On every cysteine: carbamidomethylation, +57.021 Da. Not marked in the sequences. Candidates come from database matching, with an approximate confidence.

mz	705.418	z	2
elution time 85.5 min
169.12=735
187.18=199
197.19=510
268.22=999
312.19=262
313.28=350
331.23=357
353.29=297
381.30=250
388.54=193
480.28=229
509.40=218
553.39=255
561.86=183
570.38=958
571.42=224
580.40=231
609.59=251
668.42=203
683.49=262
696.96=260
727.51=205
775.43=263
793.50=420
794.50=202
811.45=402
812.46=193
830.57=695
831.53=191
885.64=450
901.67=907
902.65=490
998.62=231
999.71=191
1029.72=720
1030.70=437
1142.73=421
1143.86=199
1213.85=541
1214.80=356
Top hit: PVALQAFLPLQGR
Posterior probability: 0.99
Lower-ranked matches: none found
Formula: C66H108N18O16 | Protein match: Oxidoreductase, short chain dehydrogenase/reductase family protein (TGME49_309265, S8G3V4) | Position in protein: 409-421
Marked peaks: 169.12 a2; 197.19 b2; 268.22 b3; 353.29 a4; 381.30 b4; 509.40 b5; 553.39 y5-NH3; 570.38 y5; 571.42 y5 isotope; 580.40 b6; 683.49 y6; 727.51 b7; 830.57 y7; 831.53 y7 isotope; 901.67 y8; 902.65 y8 isotope; 1029.72 y9; 1030.70 y9 isotope; 1142.73 y10; 1143.86 y10 isotope; 1213.85 y11; 1214.80 y11 isotope

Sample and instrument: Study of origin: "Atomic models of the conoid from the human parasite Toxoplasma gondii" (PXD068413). The biological material was derived from Toxoplasma gondii. Proteins were subjected to digestion with trypsin. These spectra were measured on Orbitrap Eclipse. Expect fragment mass errors of up to 0.5 m/z.